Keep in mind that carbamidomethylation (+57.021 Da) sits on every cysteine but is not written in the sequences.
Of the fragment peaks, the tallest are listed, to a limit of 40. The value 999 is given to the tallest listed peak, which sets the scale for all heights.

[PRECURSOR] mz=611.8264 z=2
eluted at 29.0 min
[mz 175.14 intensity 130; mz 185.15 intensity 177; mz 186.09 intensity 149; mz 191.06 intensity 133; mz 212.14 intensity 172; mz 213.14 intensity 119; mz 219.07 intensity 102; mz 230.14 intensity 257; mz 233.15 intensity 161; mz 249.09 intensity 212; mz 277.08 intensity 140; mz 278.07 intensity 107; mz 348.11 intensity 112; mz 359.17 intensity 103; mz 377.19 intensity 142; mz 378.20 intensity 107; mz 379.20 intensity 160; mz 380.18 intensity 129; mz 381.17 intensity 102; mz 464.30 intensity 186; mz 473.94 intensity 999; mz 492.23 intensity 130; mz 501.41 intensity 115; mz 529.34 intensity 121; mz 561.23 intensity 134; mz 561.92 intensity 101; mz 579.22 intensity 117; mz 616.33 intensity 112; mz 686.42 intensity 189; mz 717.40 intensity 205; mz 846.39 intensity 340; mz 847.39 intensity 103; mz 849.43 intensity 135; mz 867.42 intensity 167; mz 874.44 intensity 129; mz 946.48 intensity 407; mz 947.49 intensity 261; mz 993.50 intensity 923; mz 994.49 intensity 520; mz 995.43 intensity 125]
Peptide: TKFETEQALR, probability 90%
Chemical formula: C53H87N15O18
Monoisotopic mass: 1221.6354 Da
Precursor error: +2.4 ppm
Intensity explained: 37%
Precursor neutral mass: 1221.638 Da
Stretches of unproven order: E6-L9
Fragment annotation: 175.14 [y1]; 212.14 [b2-H2O]; 230.14 [b2]; 359.17 [b3-H2O or y3]; 377.19 [b3]; 561.23 [y9^2]; 616.33 [y5]; 717.40 [y6]; 846.39 [y7]; 993.50 [y8]; 994.49 [y8 isotope]

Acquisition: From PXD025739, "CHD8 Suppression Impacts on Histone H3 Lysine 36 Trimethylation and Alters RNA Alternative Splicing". The sample material stems from Homo sapiens. Sample details: strain: iPSC-derived neural progenitor line GM8330-8; material: nuclear fraction; treatment: CHD8 immunoprecipitation (antibody NB100-60417, N-terminal); extract: co-immunoprecipitate, in-gel trypsin digest. Cleaved with trypsin. Acquisition: HCD on Orbitrap Fusion. MS2 resolution: low (0.5 m/z tolerance).